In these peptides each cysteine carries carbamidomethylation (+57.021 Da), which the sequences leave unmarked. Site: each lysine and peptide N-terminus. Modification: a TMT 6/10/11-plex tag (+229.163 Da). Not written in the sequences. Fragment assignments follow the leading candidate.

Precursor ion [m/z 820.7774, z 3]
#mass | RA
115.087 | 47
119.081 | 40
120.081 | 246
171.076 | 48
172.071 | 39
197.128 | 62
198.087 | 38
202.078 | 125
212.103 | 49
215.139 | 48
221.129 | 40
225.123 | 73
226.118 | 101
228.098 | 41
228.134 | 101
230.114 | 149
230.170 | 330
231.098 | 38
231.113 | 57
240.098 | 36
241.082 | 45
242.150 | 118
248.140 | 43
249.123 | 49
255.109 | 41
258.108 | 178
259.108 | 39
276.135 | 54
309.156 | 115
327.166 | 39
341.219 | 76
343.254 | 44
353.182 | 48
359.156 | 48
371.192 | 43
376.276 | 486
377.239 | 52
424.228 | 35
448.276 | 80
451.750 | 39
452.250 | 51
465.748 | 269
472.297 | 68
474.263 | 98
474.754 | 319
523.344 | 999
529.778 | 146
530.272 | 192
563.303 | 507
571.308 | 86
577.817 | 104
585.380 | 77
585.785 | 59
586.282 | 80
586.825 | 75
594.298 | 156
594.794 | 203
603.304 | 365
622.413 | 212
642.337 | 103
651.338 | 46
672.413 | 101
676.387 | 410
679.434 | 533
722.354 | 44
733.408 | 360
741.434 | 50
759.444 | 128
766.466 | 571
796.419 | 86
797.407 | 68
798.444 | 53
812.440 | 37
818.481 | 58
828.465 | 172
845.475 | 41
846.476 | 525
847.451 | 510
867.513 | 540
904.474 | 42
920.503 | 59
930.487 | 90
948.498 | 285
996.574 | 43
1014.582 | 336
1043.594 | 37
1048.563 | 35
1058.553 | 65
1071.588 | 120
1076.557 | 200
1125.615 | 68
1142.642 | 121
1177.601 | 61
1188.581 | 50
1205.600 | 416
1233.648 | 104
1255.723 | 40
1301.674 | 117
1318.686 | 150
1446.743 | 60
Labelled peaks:
- y2, 523.34
- y5, 766.47
- y6, 867.51
- y4, 679.43
- b6, 847.45
- b3, 563.30
- y1, 376.28
- b9, 1205.60
- b4, 676.39
- b5, 733.41
- y7, 1014.58
- whole tag, 230.17
- b7, 948.50
- immonium F, 120.08
- y3, 622.41
- b8, 1076.56
- int. QE, 258.11
- b10, 1318.69
- int. TQ, 230.11
- y8, 1142.64
- int. LQ, 242.15
- b7-H2O, 930.49
- b2, 448.28
- y8-NH3, 1125.62
- b8-H2O, 1058.55
- a9, 1177.60
- b11, 1446.74
- a7, 920.50
- int. FT-H2O, 231.11
- int. QF, 276.14
- b1, 377.24
- b9-NH3, 1188.58
- int. TQ-H2O, 212.10
- int. FT, 249.12
- int. TQE, 359.16
- int. QEL-H2O, 353.18
- y7-H2O, 996.57
- int. QF-CO, 248.14
- int. QEL, 371.19
- y9, 1255.72
- int. FT-CO, 221.13
- int. GN, 172.07
- int. QE-H2O, 240.10
- a8, 1048.56
Putative peptide: FADIGNTQELQFTSGVFK
Estimated probability: 0.99
Modifications: only the fixed ones | Matched intensity: 62% | Bond coverage: 17 of 17 | Measured neutral mass: 2459.310 Da

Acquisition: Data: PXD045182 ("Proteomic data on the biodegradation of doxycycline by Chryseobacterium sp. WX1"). In terms of species, the sample is from Chryseobacterium sp. P567. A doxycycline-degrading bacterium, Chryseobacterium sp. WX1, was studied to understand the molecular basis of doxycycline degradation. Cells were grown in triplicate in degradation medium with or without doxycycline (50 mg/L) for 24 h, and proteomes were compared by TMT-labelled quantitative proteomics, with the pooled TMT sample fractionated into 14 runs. Conditions of this sample: strain: WX1; material: cells; time: 24 h; medium: doxycycline degradation medium. The protease used was trypsin. Precursors were fragmented using HCD; instrument: Orbitrap Exploris 480.